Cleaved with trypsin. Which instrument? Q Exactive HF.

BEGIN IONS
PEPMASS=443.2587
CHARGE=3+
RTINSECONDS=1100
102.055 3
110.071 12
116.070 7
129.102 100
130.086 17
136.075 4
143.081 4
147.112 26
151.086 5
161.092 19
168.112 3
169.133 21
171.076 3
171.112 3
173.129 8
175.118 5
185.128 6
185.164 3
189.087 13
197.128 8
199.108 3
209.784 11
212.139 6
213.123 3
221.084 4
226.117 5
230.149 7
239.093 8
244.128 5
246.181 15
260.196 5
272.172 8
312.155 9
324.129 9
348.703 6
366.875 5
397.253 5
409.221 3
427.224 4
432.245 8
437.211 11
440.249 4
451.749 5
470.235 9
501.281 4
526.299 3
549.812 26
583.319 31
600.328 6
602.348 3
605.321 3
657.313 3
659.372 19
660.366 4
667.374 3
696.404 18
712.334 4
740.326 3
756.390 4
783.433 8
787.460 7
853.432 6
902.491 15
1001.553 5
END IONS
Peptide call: KTPVDKGGIGEVK [confident]
Modifications: none | Calculated monoisotopic mass: 1326.7507 Da | Share of listed intensity explained: 50%
Assigned peaks:
ion	m/z
imm. E	102.055
y1-18	129.102
y1-17	130.086
y1	147.112
b2-18	212.139
b2-17	213.123
b2	230.149
y2	246.181
internal PVD	312.155
y11^3	366.875
y4	432.245
b9-17^2	440.249
y9^2	451.749
y10^2	501.281
y11^2	549.812
y12^2	600.328
y6	602.348
y7	659.372
b8	783.433
y8	787.460
y9	902.491
y10	1001.553